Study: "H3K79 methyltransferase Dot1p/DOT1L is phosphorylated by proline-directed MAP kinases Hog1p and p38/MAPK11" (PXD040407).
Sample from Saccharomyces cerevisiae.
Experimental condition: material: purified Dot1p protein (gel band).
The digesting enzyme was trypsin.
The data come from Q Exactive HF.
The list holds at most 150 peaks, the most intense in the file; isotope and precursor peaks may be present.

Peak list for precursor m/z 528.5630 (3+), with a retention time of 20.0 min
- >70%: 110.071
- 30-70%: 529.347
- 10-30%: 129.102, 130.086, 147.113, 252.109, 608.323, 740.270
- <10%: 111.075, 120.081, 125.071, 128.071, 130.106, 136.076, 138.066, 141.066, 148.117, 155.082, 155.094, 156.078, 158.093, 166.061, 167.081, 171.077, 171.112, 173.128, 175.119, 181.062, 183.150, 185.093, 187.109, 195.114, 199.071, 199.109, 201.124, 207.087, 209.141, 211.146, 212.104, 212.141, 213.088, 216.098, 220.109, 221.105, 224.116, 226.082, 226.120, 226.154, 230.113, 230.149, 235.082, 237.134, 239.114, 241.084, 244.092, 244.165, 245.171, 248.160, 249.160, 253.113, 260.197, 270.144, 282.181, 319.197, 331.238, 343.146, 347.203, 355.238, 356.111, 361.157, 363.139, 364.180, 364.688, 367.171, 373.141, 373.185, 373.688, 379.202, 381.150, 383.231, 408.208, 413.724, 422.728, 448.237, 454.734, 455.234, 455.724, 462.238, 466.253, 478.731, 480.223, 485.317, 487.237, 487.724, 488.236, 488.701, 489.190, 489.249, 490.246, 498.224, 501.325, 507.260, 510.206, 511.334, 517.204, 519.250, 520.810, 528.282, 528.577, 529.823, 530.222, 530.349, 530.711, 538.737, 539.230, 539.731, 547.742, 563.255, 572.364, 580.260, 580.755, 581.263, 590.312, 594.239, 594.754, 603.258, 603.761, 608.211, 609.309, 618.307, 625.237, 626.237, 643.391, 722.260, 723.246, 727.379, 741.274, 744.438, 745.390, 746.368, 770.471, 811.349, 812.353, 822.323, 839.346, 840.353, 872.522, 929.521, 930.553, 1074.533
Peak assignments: 147.113 [y1+] | 248.160 [y2+] | 379.202 [y3+] | 507.260 [y4+] | 373.185 [y6++] | 252.109 [b2+] | 381.150 [b3+] | 129.102 [y1-H2O+] | 130.086 [y1-NH3+] | 230.149 [y2-H2O+] | 489.249 [y4-H2O+] | 364.180 [y6-H2O++] | 235.082 [b2-NH3+] | 363.139 [b3-H2O+] | 594.239 [b10-H2O++] | 224.116 [a2+] | 209.141 [int. VH-CO] | 212.104 [int. TQ-H2O] | 216.098 [int. NE-CO] | 221.105 [int. HT-H2O] | 226.082 [int. NE-H2O] | 230.113 [int. TQ] | 237.134 [int. VH] | 239.114 [int. HT] | 244.092 [int. NE] | 367.171 [int. HTQ] | 110.071 [H immonium] | 111.075 [H immonium isotope] | 130.106 [y1-H2O+ isotope] | 148.117 [y1+ isotope] | 253.113 [b2+ isotope] | 373.688 [y6++ isotope]
Leading candidate: HNEEDDVHTQMTK, 99%
Error: -0.6 ppm
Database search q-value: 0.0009
Source protein: ARS-binding factor 1 (ABF1, P14164)
Observed mass: 1582.667 Da
Residues whose order the peaks leave open: H1-N2, E4-V7, H8-T9